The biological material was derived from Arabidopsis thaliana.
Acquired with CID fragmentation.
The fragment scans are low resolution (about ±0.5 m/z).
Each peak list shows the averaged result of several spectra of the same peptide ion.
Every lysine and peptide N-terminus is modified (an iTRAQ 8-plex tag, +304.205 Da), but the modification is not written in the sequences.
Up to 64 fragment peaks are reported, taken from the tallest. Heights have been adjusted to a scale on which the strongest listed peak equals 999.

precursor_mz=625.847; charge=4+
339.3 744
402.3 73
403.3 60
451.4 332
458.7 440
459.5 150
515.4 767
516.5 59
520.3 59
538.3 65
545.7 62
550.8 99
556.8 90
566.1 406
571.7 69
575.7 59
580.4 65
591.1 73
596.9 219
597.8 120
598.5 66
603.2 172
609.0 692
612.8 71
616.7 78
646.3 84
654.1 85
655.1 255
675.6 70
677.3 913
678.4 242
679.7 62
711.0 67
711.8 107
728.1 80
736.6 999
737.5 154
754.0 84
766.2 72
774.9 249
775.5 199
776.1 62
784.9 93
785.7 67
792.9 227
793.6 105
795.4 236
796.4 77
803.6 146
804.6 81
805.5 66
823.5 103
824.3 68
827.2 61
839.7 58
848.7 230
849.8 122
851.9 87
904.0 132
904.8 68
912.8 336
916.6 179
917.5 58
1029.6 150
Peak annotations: 451.4 -> y1 +K, 580.4 -> y2 +E, 677.3 -> y3 +P, 339.3 -> y3++, 655.1 -> y8++, 736.6 -> y9++ +Y, 792.9 -> y10++ +I, 803.6 -> b5, 916.6 -> b6 +L, 1029.6 -> b7 +I, 515.4 -> b7++, 596.9 -> b8++ +Y, 654.1 -> b9++ +N, 711.0 -> b10++ +N, 774.9 -> b11++ +Q, 848.7 -> b12++ +F, 912.8 -> b13++ +Q, 678.4 -> y3 iso1, 804.6 -> b5 iso1, 917.5 -> b6 iso1
What it could be:
- N[Deamidated]GVVQLIYNNQFQPEK, strong, 85%
- NGVVQ[Deamidated]LIYNNQFQPEK, very weak, 10%
The fragments leave the site open.
PTMs: deamidation on N1; Explained intensity: 55%; Cleavages seen: 11 of 15; From protein: Peroxiredoxin Q, chloroplastic (PRXQ, Q9LU86); Taxon: Arabidopsis thaliana; Order taken from the database: N1-Q5